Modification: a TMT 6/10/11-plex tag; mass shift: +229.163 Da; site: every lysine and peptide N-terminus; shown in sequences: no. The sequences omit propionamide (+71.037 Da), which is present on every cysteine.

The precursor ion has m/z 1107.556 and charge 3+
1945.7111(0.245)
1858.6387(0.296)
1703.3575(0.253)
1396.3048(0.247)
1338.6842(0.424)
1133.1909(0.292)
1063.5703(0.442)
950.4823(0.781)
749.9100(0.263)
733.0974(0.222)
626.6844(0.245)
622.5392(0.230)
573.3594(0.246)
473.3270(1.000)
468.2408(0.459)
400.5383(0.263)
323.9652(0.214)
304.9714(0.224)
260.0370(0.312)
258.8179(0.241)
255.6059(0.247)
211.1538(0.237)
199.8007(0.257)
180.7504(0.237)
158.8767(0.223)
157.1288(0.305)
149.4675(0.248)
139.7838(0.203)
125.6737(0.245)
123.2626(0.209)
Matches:
  AIHM(ox)ALDCCGIAGPLEQFISDTCPK - 0.60
Fragment assignments: [(473.3270, "y2"), (950.4823, "y6"), (1063.5703, "y7"), (1338.6842, "y9")]

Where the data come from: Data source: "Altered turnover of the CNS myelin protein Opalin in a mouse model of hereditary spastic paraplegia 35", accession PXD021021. Biological source: Mus musculus. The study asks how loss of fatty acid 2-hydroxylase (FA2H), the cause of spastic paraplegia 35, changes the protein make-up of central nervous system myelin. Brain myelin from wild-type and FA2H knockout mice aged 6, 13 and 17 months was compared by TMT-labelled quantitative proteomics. Recorded for this sample: material: brain myelin; mixed conditions: wild type and FA2H knockout at 6, 13 and 17 months. Peptides were produced with trypsin as the protease. Spectra from LTQ Orbitrap Velos. The software merged each recognised isotope cluster into one peak at charge 1.